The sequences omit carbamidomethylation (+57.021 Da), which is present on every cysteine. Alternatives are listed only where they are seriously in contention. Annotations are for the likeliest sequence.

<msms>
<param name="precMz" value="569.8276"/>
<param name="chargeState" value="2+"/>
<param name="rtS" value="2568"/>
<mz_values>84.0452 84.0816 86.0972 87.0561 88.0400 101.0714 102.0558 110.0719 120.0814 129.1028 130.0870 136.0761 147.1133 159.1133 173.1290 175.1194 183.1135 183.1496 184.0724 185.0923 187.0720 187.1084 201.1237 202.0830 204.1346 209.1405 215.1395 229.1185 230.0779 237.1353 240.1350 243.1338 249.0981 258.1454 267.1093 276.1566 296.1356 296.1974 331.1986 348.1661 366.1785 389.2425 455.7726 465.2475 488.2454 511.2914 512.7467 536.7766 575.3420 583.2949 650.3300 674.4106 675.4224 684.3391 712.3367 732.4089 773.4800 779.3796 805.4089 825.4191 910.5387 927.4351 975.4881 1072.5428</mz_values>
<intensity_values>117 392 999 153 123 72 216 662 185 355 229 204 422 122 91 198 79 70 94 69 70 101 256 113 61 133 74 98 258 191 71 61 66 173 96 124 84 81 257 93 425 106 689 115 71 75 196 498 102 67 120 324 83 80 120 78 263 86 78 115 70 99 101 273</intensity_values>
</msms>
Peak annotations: imm E-H2O (84.05) | imm K-NH3 (84.08) | imm L/I (86.10) | imm E (102.06) | imm H (110.07) | y1-H2O (129.10) | y1-NH3 (130.09) | y1 (147.11) | internal-VS-CO (159.11) | internal-VS (187.11) | a2 (201.12) | internal-HV-CO (209.14) | internal-LE-CO (215.14) | b2 (229.12) | internal-HV (237.14) | internal-LE (243.13) | internal-EH-H2O (249.10) | y2-H2O (258.15) | internal-EH (267.11) | y2 (276.16) | b3-H2O (348.17) | b3 (366.18) | y3 (389.24) | y8++ (455.77) | b4 (465.25) | y9-H2O++ (511.29) | y5 (575.34) | y6 (674.41) | b7-H2O (732.41) | y7 (773.48) | y8 (910.54)
First choice: VEHVVSVLEK - very high
Mods: none
Monoisotopic mass: 1137.6394 Da
Precursor error: +1.1 ppm
Share of listed intensity explained: 63%
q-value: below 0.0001
Protein: UDP-glucose:glycoprotein glucosyltransferase 1 (UGGT1, Q9NYU2)
Protein positions: 586-595
Organism: Homo sapiens
Neutral mass: 1137.641 Da

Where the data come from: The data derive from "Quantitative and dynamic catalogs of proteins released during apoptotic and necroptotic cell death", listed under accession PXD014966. Taxonomy: Homo sapiens. Conditions of this sample: time: 7 h; method: label-free. Enzymatic digestion was performed using trypsin. The technique used to fragment the peptides was HCD.